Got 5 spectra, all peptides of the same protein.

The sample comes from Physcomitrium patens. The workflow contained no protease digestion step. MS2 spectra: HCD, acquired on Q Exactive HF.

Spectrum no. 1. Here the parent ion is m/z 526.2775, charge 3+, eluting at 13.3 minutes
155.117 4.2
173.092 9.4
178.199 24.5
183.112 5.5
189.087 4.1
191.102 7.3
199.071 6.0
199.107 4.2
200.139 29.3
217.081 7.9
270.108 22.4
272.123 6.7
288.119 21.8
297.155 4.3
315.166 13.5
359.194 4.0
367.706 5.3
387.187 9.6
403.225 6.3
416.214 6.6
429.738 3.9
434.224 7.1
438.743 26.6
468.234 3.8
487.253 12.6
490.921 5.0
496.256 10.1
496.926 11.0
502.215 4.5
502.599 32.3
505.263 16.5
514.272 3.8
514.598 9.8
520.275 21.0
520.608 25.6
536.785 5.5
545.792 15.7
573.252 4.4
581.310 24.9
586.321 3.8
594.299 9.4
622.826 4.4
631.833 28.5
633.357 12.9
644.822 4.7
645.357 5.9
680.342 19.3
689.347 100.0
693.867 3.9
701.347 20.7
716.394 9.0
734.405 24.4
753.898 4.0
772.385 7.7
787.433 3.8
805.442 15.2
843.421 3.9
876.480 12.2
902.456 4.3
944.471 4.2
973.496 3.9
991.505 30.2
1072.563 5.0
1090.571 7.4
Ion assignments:
- y2, 191.10
- y4, 434.22
- y5, 505.26
- y6, 633.36
- y7, 734.41
- y7^2+, 367.71
- y8, 805.44
- y8^2+, 403.23
- y9, 876.48
- y9^2+, 438.74
- y10, 991.51
- y10^2+, 496.26
- y11, 1090.57
- y11^2+, 545.79
- y12^2+, 581.31
- y13^2+, 631.83
- y14^2+, 689.35
- y15^3+, 502.60
- b2, 200.14
- b3, 315.17
- b4, 416.21
- b5, 487.25
- b6, 586.32
- b7, 701.35
- b8, 772.39
- b9, 843.42
- b10, 944.47
- b11, 1072.56
- b11^2+, 536.79
- b14^2+, 693.87
- y2-H2O, 173.09
- y3-H2O, 288.12
- y7-H2O, 716.39
- y7-NH3^2+, 359.19
- y8-H2O, 787.43
- y9-H2O^2+, 429.74
- y10-H2O, 973.50
- y13-H2O^2+, 622.83
- y14-H2O^2+, 680.34
- b2-NH3, 183.11
- b3-H2O, 297.16
- precursor-H2O^3+, 520.28
- precursor-NH3^3+, 520.61
- internal DT-CO, 189.09
- internal DT-H2O, 199.07
- internal DT, 217.08
- internal DTAV, 387.19
Possible peptides:
#1 AKDTAVDAATKAKDTA (confident)

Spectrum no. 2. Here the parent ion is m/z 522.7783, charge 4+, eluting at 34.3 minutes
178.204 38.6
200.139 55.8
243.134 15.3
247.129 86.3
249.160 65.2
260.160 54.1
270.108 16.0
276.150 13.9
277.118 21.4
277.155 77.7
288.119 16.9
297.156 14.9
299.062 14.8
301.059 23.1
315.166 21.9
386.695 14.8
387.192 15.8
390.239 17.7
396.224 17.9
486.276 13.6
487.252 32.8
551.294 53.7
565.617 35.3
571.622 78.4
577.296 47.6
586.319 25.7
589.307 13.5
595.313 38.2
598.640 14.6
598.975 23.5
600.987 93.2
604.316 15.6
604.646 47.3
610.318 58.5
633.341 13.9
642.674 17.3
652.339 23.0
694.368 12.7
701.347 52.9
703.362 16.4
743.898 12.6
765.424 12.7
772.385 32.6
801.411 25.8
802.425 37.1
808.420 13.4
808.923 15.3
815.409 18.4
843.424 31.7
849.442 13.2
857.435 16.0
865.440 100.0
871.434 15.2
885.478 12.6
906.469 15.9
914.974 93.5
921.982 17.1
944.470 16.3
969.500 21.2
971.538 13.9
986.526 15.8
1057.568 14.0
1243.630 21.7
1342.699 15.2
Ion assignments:
- y2, 260.16
- b2, 200.14
- b3, 315.17
- b5, 487.25
- b6, 586.32
- b7, 701.35
- b8, 772.39
- b8^2+, 386.70
- b9, 843.42
- b10, 944.47
- b17^2+, 808.42
- b18^2+, 865.44
- b18^3+, 577.30
- b19^2+, 914.97
- b19^3+, 610.32
- y2-NH3, 243.13
- b3-H2O, 297.16
- internal DTA-H2O, 270.11
- internal DTA, 288.12
- b17^2+ 13C, 808.92
Possible peptides:
#1 AKDTAVDAATKAKDTAGNVLQ (confident)

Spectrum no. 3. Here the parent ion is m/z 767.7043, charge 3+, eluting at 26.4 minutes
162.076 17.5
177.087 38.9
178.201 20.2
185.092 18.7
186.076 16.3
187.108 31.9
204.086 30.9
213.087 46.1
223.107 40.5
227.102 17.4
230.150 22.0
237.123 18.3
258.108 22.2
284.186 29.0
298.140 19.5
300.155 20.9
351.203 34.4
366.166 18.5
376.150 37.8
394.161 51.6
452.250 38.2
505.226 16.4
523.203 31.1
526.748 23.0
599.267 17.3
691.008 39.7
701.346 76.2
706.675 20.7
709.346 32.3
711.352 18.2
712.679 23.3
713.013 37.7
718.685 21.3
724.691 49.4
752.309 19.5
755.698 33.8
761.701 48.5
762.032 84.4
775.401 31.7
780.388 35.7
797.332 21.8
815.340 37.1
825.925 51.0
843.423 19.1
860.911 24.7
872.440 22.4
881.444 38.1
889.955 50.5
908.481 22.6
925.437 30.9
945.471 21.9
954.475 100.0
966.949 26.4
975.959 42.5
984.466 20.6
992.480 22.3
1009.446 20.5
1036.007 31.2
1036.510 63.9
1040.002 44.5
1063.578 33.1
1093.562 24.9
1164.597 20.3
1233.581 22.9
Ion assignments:
- y2, 223.11
- y3, 351.20
- y4, 452.25
- y6, 709.35
- y7, 780.39
- y8, 908.48
- y10, 1093.56
- y11, 1164.60
- y13^2+, 711.35
- y14^2+, 775.40
- y15^2+, 825.93
- y16^2+, 889.96
- y17^2+, 954.48
- y18^2+, 1036.01
- y18^3+, 691.01
- y19^3+, 724.69
- b3, 394.16
- b4, 523.20
- b6, 752.31
- b8, 1009.45
- b8^2+, 505.23
- b15^2+, 860.91
- b16^2+, 925.44
- b17^2+, 975.96
- b18^2+, 1040.00
- y16-NH3^2+, 881.44
- y17-H2O^2+, 945.47
- b2-H2O, 213.09
- b3-H2O, 376.15
- b17-H2O^2+, 966.95
- a3, 366.17
- precursor-H2O^3+, 761.70
- precursor-NH3^3+, 762.03
- internal TK, 230.15
- internal EQ, 258.11
- y18^2+ 13C, 1036.51
Possible peptides:
#1 [Acetyl]-STYEQTKEQAGQKAQETKGF (confident)

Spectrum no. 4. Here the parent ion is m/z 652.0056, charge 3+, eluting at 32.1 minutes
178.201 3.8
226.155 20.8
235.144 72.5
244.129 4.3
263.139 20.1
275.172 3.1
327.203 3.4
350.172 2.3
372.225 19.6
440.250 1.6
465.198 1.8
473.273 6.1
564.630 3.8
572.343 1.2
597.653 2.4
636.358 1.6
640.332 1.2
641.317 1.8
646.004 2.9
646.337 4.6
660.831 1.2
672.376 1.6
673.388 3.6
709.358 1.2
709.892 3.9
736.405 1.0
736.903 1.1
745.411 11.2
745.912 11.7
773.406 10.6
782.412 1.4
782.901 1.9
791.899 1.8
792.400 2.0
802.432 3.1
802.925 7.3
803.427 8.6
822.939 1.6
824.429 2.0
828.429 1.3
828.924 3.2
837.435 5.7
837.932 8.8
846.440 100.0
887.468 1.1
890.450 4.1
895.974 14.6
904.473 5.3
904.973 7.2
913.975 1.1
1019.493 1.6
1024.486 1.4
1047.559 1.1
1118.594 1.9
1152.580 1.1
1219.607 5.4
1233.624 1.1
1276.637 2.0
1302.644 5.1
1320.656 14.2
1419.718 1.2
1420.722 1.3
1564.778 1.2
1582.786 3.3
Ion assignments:
- y2, 275.17
- y3, 372.23
- y4, 473.27
- y5, 572.34
- y6, 673.39
- y7, 802.43
- y11^2+, 636.36
- y12^2+, 709.89
- y13^2+, 745.41
- y14^2+, 802.93
- y15^2+, 846.44
- y15^3+, 564.63
- y16^2+, 895.97
- y16^3+, 597.65
- b2, 263.14
- b3, 350.17
- b4, 465.20
- b9, 1024.49
- b10, 1152.58
- b11^2+, 641.32
- b14, 1582.79
- b14^2+, 791.90
- b16^2+, 904.47
- y13-H2O^2+, 736.41
- y13-NH3^2+, 736.90
- y15-H2O^2+, 837.44
- y15-NH3^2+, 837.93
- y16-NH3^2+, 887.47
- b14-H2O, 1564.78
- a2, 235.14
- precursor-H2O^3+, 646.00
- precursor-NH3^3+, 646.34
- internal PK, 226.16
- internal TPK, 327.20
- y13^2+ 13C, 745.91
- b14^2+ 13C, 792.40
- y14^2+ 13C, 803.43
- b16^2+ 13C, 904.97
Possible peptides:
#1 YVSDAFNRAKETVTPKQ (confident)

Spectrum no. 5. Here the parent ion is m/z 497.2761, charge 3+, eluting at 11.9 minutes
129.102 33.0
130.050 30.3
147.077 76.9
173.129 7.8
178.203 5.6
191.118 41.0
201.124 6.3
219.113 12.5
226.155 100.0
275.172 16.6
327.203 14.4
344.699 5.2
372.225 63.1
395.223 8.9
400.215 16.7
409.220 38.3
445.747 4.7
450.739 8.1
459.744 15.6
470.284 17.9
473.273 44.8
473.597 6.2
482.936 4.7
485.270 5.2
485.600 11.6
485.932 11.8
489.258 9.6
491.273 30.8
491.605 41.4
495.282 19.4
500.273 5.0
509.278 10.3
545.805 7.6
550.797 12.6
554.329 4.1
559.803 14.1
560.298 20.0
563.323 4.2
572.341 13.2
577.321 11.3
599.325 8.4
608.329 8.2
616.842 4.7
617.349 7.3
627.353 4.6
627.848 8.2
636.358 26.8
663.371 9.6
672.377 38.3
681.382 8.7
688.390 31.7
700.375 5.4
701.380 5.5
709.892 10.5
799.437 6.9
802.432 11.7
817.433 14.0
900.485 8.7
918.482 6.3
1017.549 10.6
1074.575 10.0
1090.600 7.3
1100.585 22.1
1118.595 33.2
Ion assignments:
- y1, 147.08
- y2, 275.17
- y3, 372.23
- y4, 473.27
- y5, 572.34
- y7, 802.43
- y11^2+, 636.36
- y12^2+, 709.89
- y12^3+, 473.60
- b2, 219.11
- b4, 489.26
- b5, 560.30
- b6, 688.39
- b6^2+, 344.70
- b7, 817.43
- b7^2+, 409.22
- b8, 918.48
- b8^2+, 459.74
- b9, 1017.55
- b9^2+, 509.28
- b10, 1118.60
- b10^2+, 559.80
- b11^2+, 608.33
- b12^2+, 672.38
- y1-NH3, 130.05
- y5-H2O, 554.33
- y11-H2O^2+, 627.35
- y11-NH3^2+, 627.85
- y12-NH3^2+, 701.38
- b7-H2O^2+, 400.22
- b8-H2O^2+, 450.74
- b9-H2O^2+, 500.27
- b10-H2O, 1100.59
- b10-H2O^2+, 550.80
- b11-H2O^2+, 599.33
- b12-H2O^2+, 663.37
- a2, 191.12
- a10, 1090.60
- precursor-H2O^3+, 491.27
- precursor-NH3^3+, 491.61
- internal TV-CO, 173.13
- internal TV, 201.12
- internal PK, 226.16
- internal TPK, 327.20
- internal NRAK, 470.28
Possible peptides:
#1 AFNRAKETVTPKQ (confident)

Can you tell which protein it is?
Uncharacterized protein (LOC112289950, A9SU25).

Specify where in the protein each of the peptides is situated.
STYEQTKEQAGQKAQETKGF (2-21), AKDTAVDAATKAKDTA (149-164), AKDTAVDAATKAKDTAGNVLQ (149-169), YVSDAFNRAKETVTPKQ (174-190), AFNRAKETVTPKQ (178-190).

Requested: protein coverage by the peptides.
Coverage by residue: 58 of 190 (31%).